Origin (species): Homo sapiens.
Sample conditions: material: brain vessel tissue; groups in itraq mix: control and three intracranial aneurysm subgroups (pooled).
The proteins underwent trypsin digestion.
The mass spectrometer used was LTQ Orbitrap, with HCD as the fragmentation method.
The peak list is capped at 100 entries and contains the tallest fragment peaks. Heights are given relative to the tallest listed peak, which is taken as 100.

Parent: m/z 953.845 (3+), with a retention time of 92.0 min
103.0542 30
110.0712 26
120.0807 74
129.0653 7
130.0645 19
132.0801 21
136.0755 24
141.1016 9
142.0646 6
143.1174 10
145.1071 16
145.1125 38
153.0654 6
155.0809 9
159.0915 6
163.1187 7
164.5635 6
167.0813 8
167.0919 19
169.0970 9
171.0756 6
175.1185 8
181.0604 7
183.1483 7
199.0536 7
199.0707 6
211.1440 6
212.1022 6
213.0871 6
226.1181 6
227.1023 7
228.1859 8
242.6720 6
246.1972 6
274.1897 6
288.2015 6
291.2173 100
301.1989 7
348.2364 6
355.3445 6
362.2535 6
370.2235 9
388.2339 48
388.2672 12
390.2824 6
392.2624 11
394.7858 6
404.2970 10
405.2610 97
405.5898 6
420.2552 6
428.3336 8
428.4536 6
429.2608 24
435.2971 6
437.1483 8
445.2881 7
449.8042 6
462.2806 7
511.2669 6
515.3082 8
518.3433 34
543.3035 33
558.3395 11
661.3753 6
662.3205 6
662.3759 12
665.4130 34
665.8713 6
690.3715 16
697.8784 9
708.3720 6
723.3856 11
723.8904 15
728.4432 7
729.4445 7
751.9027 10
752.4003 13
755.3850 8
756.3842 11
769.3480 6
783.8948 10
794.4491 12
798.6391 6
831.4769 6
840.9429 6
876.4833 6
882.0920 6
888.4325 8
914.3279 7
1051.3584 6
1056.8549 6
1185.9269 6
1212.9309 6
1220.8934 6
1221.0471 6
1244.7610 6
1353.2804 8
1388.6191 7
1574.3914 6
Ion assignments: [(291.22, "y_1"), (405.26, "y_2"), (518.34, "y_3"), (665.41, "y_4"), (794.45, "y_5"), (429.26, "b_3"), (543.30, "b_4"), (690.37, "b_5"), (697.88, "b_10^2"), (755.39, "b_11^2"), (783.89, "b_12^2"), (274.19, "y_1-17"), (388.23, "y_2-17"), (888.43, "b_7-64"), (515.31, "a_4"), (662.38, "a_5"), (437.15, "internal C[+57.0215]EF"), (558.34, "internal DGLK[+144.1021]"), (120.08, "Imm-F")]
Peptide: [+144.1021]-IGNNFM[+15.9949]DGLK[+144.1021]DGIILC[+57.0215]EFINK[+144.1021] (secure, 99%)
Modifications: an iTRAQ 4-plex tag on the N-terminus, oxidation on M6, an iTRAQ 4-plex tag on K10, carbamidomethylation on C16 and an iTRAQ 4-plex tag on K21
Molecular formula: C119[13C]9H207N30[15N]3O36S2
Intensity explained: 44%
Backbone bonds with an ion: 11 of 20
Protein's organism: Homo sapiens